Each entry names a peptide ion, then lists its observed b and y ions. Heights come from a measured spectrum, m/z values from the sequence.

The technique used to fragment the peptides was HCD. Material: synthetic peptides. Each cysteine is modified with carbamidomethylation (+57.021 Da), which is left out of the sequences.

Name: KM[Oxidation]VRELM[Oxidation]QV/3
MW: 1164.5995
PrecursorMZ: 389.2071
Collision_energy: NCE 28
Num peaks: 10
118.086 26 y1+
246.145 3 y2+
330.679 13 b5++
387.221 84 b6++
460.738 100 b7++
524.768 19 b8++
531.307 3 b4+
660.350 5 b5+
773.434 13 b6+
920.469 12 b7+

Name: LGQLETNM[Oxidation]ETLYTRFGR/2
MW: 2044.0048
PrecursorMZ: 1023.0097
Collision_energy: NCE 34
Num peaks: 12
171.113 15 b2+
175.119 31 y1+
232.140 13 y2+
299.171 100 b3+
379.209 24 y3+
412.255 16 b4+
507.280 11 y8++
535.310 12 y4+
541.298 15 b5+
752.864 15 y12++
799.421 8 y6+
1013.553 19 y8+

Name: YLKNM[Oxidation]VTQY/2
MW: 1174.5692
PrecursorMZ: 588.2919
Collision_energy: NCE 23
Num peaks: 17
182.081 40 y1+
277.155 38 b2+
310.140 46 y2+
333.668 5 b5++
383.202 5 b6++
405.250 7 b3+
411.187 33 y3+
433.726 21 b7++
497.755 66 b8++
510.256 4 y4+
666.328 19 b5+
765.396 68 b6+
771.334 11 y6+
866.444 72 b7+
899.429 100 y7+
994.503 37 b8+
1012.513 14 y8+

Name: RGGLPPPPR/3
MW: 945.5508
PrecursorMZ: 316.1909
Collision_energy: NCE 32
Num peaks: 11
175.119 38 y1+
185.116 2 y3++
214.130 1 b2+
233.642 4 y4++
271.151 26 b3+
272.172 15 y2+
282.169 2 y5++
369.224 44 y3+
384.235 100 b4+
466.277 53 y4+
563.330 3 y5+

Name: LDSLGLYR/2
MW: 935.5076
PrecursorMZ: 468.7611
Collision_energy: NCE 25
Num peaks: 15
175.119 3 y1+
229.118 46 b2+
311.190 1 y5++
316.150 22 b3+
338.182 8 y2+
354.706 3 y6++
412.219 1 y7++
429.234 2 b4+
451.266 10 y3+
486.256 1 b5+
508.288 100 y4+
599.340 1 b6+
621.372 20 y5+
708.404 92 y6+
823.431 38 y7+

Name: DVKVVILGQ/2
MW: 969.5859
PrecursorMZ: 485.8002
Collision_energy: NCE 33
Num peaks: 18
147.076 73 y1+
204.098 100 y2+
215.103 4 b2+
317.182 15 y3+
327.713 1 b6++
343.198 7 b3+
384.255 2 b7++
412.766 1 b8++
428.287 1 y8++
430.266 3 y4+
442.266 19 b4+
529.334 1 y5+
541.334 18 b5+
628.403 1 y6+
654.419 20 b6+
756.498 5 y7+
767.503 4 b7+
824.524 3 b8+

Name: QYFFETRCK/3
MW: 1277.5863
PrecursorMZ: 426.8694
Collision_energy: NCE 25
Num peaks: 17
147.113 2 y1+
232.126 1 y3++
282.650 29 y4++
292.129 2 b2+
307.143 2 y2+
347.171 18 y5++
420.705 100 y6++
439.198 1 b3+
463.245 3 y3+
486.732 1 b7++
494.239 89 y7++
564.292 14 y4+
566.748 9 b8++
575.771 10 y8++
693.335 15 y5+
840.403 6 y6+
987.472 1 y7+

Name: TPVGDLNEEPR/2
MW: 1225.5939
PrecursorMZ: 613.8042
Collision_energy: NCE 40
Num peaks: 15
175.119 45 y1+
199.108 44 b2+
272.172 91 y2+
298.176 10 b3+
355.198 3 b4+
401.214 13 y3+
470.225 3 b5+
530.257 10 y4+
563.280 10 y10++
644.300 22 y5+
757.384 55 y6+
872.411 15 y7+
929.432 100 y8+
1028.501 52 y9+
1125.553 5 y10+

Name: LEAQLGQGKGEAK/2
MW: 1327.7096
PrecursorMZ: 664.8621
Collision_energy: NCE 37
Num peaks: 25
147.113 16 y1+
218.150 27 y2+
243.134 100 b2+
314.171 23 b3+
347.193 3 y3+
387.709 3 y8++
404.214 27 y4+
442.230 15 b4+
444.251 5 y9++
508.280 3 y10++
532.309 13 y5+
543.799 9 y11++
555.314 4 b5+
589.330 39 y6+
608.320 3 y12++
612.335 1 b6+
717.389 6 y7+
740.394 4 b7+
774.410 85 y8+
887.495 51 y9+
982.532 1 b10+
1015.553 6 y10+
1086.590 21 y11+
1111.574 2 b11+
1215.633 2 y12+

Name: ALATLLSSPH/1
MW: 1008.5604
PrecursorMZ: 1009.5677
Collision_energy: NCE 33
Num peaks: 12
156.077 62 y1+
185.128 12 b2+
253.130 100 y2+
256.166 9 b3+
340.162 20 y3+
357.213 28 b4+
427.194 28 y4+
470.297 20 b5+
540.278 11 y5+
583.381 6 b6+
653.362 4 y6+
754.409 3 y7+

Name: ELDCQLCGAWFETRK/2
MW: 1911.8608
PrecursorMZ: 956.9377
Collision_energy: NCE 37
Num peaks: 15
243.134 15 b2+
303.214 12 y2+
358.161 12 b3+
404.262 51 y3+
518.192 4 b4+
533.304 32 y4+
646.250 5 b5+
680.373 34 y5+
759.334 4 b6+
866.452 67 y6+
937.489 21 y7+
994.510 84 y8+
1154.541 100 y9+
1267.625 62 y10+
1395.684 16 y11+

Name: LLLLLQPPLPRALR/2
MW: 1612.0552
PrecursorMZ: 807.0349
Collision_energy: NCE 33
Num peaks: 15
175.119 56 y1+
227.175 77 b2+
340.259 100 b3+
359.240 11 y3+
453.344 54 b4+
460.295 49 y8++
524.325 13 y9++
566.428 23 b5+
580.867 12 y10++
612.394 14 y5+
693.951 15 y12++
919.584 88 y8+
1047.642 27 y9+
1160.726 15 y10+
1438.951 17 b13+

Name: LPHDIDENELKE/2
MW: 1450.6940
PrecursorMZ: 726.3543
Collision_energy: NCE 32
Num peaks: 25
148.060 7 y1+
211.144 11 b2+
276.155 84 y2+
346.174 1 b6++
348.203 17 b3+
389.239 21 y3+
463.230 15 b4+
467.717 3 b8++
518.282 3 y4+
532.238 5 b9++
576.314 7 b5+
621.286 100 y10++
632.325 6 y5+
669.812 49 y11++
691.341 7 b6+
761.368 9 y6+
820.384 8 b7+
876.395 11 y7+
934.427 13 b8+
989.479 13 y8+
1063.469 50 b9+
1104.505 27 y9+
1176.553 20 b10+
1241.564 23 y10+
1338.617 2 y11+

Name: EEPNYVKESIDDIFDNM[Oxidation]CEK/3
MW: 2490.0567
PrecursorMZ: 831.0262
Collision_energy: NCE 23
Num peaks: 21
147.113 9 y1+
259.092 27 b2+
436.186 8 y3+
480.184 33 y7++
536.726 10 y8++
583.221 6 y4+
633.251 7 b5+
697.264 21 y5+
710.317 16 b12++
732.320 7 b6+
766.859 9 b13++
812.291 43 y6+
880.379 7 y14++
929.914 14 y15++
959.360 100 y7+
1072.444 8 y8+
1108.462 9 b18++
1116.993 50 y18++
1187.471 9 y9+
1302.498 10 y10+
1419.627 8 b12+